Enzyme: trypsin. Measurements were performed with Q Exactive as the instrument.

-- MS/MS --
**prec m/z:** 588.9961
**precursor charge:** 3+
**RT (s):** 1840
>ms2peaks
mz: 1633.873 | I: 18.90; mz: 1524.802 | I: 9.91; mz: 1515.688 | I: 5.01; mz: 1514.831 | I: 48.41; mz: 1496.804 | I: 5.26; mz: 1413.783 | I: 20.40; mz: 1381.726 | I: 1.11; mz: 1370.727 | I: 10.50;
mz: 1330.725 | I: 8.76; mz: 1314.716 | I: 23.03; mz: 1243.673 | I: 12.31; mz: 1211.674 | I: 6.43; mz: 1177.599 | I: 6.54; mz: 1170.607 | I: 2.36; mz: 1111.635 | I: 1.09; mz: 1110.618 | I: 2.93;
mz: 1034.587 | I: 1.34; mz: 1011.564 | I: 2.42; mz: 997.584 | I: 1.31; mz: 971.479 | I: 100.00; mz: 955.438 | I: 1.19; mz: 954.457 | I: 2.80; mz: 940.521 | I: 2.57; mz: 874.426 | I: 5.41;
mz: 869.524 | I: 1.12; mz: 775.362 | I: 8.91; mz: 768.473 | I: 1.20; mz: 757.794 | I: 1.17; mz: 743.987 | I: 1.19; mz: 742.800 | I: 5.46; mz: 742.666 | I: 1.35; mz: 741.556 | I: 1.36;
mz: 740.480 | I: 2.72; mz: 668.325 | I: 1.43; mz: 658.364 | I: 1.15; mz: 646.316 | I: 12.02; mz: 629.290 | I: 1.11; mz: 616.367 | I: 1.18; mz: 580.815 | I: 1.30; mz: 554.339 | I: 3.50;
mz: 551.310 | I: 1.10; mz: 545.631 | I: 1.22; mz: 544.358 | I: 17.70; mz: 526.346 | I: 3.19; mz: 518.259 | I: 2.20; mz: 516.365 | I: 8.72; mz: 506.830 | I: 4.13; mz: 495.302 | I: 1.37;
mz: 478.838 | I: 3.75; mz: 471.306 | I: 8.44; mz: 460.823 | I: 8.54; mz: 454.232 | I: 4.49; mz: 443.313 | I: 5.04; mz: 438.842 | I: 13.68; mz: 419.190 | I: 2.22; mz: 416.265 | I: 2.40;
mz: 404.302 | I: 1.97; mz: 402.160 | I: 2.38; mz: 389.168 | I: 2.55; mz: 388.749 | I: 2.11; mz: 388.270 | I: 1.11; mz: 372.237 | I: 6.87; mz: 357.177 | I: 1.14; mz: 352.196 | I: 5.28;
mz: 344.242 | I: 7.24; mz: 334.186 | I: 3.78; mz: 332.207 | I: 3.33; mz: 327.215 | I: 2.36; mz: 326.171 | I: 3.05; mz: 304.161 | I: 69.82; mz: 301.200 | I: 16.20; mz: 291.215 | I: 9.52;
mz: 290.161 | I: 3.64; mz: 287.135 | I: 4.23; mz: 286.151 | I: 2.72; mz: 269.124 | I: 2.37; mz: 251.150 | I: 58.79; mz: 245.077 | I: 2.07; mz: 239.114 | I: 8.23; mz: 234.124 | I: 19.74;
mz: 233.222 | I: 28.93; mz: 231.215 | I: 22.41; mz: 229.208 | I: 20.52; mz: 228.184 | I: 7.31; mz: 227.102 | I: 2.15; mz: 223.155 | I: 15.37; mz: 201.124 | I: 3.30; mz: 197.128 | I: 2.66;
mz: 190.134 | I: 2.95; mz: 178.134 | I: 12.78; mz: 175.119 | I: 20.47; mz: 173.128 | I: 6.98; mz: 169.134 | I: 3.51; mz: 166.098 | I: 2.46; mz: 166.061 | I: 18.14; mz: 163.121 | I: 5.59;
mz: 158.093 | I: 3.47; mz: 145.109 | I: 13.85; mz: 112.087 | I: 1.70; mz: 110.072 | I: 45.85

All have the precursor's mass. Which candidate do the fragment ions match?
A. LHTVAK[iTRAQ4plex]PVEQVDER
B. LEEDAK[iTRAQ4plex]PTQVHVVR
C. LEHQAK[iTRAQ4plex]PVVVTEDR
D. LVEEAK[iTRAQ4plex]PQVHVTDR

A, peptide LHTVAK[iTRAQ4plex]PVEQVDER. Matches (b and y ions) = 14 for A, 1 for B, 2 for C and 1 for D.

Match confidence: high
Annotated peaks: 110.072 (immonium H), 112.087 (immonium R-NH3), 145.109 (whole tag), 158.093 (y1-NH3), 169.134 (internal PV-CO), 173.128 (internal TV-CO), 175.119 (y1), 197.128 (internal PV), 201.124 (internal TV), 223.155 (a2), 239.114 (internal HT), 245.077 (internal DE), 251.150 (b2), 286.151 (y2-H2O), 287.135 (y2-NH3), 304.161 (y2), 326.171 (internal PVE), 334.186 (b3-H2O), 344.242 (internal AK[iTRAQ4plex]), 352.196 (b3), 357.177 (internal VEQ), 388.749 (b6-H2O++), 402.160 (y3-NH3), 419.190 (y3), 443.313 (internal VAK[iTRAQ4plex]), 454.232 (internal PVEQ), 518.259 (y4), 544.358 (internal TVAK[iTRAQ4plex]), 629.290 (y5-NH3), 646.316 (y5), 668.325 (internal PVEQVD), 775.362 (y6), 874.426 (y7), 954.457 (y8-NH3), 971.479 (y8), 1243.673 (y9), 1314.716 (y10), 1413.783 (y11), 1514.831 (y12), 1633.873 (y13-H2O)